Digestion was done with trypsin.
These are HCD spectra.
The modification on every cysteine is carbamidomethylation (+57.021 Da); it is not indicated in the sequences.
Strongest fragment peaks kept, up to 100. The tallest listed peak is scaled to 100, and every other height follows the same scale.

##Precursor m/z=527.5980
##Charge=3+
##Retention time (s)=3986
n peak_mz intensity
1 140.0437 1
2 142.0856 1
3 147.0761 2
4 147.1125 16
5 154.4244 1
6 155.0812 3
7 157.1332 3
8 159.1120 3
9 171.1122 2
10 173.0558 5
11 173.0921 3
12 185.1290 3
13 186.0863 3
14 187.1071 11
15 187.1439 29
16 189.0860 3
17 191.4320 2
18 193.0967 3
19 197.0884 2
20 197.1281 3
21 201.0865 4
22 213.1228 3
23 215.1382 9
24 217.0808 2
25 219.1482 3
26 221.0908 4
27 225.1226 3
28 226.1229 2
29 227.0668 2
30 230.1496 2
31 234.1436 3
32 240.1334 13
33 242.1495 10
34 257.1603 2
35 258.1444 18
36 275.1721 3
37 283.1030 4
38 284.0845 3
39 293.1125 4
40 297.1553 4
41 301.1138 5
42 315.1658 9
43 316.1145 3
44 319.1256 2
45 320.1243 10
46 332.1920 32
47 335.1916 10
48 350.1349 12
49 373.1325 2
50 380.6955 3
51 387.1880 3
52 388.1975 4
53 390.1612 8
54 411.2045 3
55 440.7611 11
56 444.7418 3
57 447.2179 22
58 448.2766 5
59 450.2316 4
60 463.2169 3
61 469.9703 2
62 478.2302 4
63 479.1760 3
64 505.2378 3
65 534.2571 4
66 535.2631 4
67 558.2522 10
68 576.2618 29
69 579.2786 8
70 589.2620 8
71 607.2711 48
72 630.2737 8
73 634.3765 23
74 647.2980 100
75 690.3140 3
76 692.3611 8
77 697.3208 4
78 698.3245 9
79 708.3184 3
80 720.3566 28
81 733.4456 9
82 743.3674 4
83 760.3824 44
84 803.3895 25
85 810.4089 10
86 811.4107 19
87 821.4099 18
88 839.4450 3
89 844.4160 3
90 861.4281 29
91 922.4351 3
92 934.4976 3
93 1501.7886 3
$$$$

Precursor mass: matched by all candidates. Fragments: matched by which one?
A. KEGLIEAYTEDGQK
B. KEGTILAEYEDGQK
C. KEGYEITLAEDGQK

Option C, KEGYEITLAEDGQK.

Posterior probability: 99%
Assigned peaks:
m/z 147.1125: y1
m/z 157.1332: internal-LA-CO
m/z 173.0558: internal-DG
m/z 173.0921: internal-AE-CO
m/z 185.1290: internal-LA
m/z 186.0863: internal-GQ
m/z 187.1439: internal-IT-CO
m/z 193.0967: internal-GY-CO
m/z 197.1281: internal-IT-H2O
m/z 201.0865: internal-AE
m/z 215.1382: internal-IT
m/z 221.0908: internal-GY
m/z 230.1496: a2
m/z 240.1334: b2-H2O
m/z 257.1603: y2-H2O
m/z 258.1444: b2
m/z 275.1721: y2
m/z 293.1125: internal-YE
m/z 297.1553: b3-H2O
m/z 301.1138: internal-DGQ
m/z 315.1658: b3
m/z 316.1145: internal-AED
m/z 332.1920: y3
m/z 350.1349: internal-EGY
m/z 373.1325: internal-AEDG
m/z 380.6955: y7^2+
m/z 411.2045: b7^2+
m/z 447.2179: y4
m/z 450.2316: a4
m/z 463.2169: internal-GYEI
m/z 478.2302: b4
m/z 479.1760: internal-EGYE
m/z 558.2522: y5-H2O
m/z 576.2618: y5
m/z 579.2786: a5
m/z 589.2620: b5-H2O
m/z 607.2711: b5
m/z 630.2737: y6-NH3
m/z 647.2980: y6
m/z 692.3611: a6
m/z 720.3566: b6
m/z 760.3824: y7
m/z 803.3895: b7-H2O
m/z 821.4099: b7
m/z 861.4281: y8